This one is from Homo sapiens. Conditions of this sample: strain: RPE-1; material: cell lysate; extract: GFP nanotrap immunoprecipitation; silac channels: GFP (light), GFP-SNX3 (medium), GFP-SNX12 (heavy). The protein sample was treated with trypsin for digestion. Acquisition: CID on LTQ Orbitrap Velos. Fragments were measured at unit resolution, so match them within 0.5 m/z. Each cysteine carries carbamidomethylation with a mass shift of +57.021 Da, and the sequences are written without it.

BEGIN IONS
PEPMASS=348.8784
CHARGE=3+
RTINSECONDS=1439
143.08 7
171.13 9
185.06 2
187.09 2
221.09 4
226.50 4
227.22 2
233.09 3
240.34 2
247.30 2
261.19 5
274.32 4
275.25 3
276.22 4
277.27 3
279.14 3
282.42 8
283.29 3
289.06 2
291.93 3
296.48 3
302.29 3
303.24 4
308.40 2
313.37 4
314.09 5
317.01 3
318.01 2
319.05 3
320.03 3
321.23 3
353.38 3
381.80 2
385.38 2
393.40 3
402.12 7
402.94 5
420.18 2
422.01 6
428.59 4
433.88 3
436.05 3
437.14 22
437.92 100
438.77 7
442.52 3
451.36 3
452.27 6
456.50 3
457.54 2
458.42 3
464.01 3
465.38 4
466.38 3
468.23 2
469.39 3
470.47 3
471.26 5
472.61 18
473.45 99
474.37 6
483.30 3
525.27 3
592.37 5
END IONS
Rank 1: VAAYDK(+4.03)LEK(+4.03)
Estimated probability: 85%
Alternative assignments: anything else (15%)
Formula: C47H69[2H]8N11O15
Theoretical neutral mass: 1043.6103 Da
Mass error: +3.0 ppm
From protein: Myosin-9 (MYH9, P35579)
Position in protein: 1405-1413
Species: Homo sapiens
Order not fixed by the main ion series: A3-K9
What each peak is:
y7^2+	437.92
y8^2+	473.45
b2	171.13